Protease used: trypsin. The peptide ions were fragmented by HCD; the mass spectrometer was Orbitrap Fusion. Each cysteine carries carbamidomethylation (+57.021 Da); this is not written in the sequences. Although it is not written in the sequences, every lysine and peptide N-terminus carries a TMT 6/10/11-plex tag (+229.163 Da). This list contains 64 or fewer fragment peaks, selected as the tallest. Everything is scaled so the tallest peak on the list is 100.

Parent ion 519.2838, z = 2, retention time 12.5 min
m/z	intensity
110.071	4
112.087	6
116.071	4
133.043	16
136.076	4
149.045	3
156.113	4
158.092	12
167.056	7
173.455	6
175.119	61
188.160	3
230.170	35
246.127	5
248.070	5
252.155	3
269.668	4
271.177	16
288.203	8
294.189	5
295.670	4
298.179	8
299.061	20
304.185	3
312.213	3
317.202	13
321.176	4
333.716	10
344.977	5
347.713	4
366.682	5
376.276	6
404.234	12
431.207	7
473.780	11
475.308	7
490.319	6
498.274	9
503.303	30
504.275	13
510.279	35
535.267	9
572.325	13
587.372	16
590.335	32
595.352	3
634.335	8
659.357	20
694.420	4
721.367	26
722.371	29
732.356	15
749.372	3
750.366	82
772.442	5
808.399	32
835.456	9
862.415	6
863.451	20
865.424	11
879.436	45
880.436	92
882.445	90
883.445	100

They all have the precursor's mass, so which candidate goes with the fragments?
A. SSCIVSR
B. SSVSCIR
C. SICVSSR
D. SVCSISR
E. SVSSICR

B; SSVSCIR.

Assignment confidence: 0.99
Fragment ions: 175.119 y1 | 288.203 y2 | 535.267 y4 | 634.335 y5 | 721.367 y6 | 317.202 b1 | 404.234 b2 | 503.303 b3 | 590.335 b4 | 750.366 b5 | 863.451 b6 | 158.092 y1-NH3 | 271.177 y2-NH3 | 431.207 y3-NH3 | 572.325 b4-H2O | 732.356 b5-H2O | 475.308 a3 | 722.371 a5 | 835.456 a6 | 510.279 precursor-H2O^2 | 112.087 Imm-R-NH3 | 133.043 Imm-C(cam) | 230.170 whole tag